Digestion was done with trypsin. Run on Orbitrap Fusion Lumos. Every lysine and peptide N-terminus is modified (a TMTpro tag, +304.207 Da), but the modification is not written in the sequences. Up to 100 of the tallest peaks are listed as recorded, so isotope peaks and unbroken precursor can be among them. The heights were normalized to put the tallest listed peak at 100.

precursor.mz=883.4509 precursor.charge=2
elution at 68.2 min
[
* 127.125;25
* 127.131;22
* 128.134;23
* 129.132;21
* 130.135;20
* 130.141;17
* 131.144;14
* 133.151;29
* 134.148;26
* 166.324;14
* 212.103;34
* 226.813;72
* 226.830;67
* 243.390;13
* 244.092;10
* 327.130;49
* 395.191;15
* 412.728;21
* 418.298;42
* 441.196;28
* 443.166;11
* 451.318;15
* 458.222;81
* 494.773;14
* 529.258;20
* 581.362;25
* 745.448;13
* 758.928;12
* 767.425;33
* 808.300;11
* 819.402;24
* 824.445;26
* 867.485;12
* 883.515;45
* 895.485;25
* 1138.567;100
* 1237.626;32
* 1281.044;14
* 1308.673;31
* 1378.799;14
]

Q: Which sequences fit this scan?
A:
#1 IYGEGAQDVAPNDI (secure)

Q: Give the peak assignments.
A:
1138.567: b8
458.222: y4
327.130: PND internal
418.298: b1
212.103: PN internal
767.425: b4
1237.626: b9
1308.673: b10
133.151: reporter
441.196: y4-NH3
134.148: reporter
824.445: b5
581.362: b2
895.485: b6
127.125: reporter
128.134: reporter
127.131: reporter
129.132: reporter
130.135: reporter
529.258: y5
130.141: reporter
131.144: reporter
867.485: a6
244.092: QD internal

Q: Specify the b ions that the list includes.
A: b1, b2, b4, b5, b6, b8, b9 and b10.

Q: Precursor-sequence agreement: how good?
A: The theoretical m/z is 883.4500, which gives an error of +1.0 ppm.

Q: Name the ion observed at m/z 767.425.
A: The peak at m/z 767.425 belongs to b4, i.e. the first 4 residues (IYGE), charge 1+.

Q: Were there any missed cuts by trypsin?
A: Count: 0.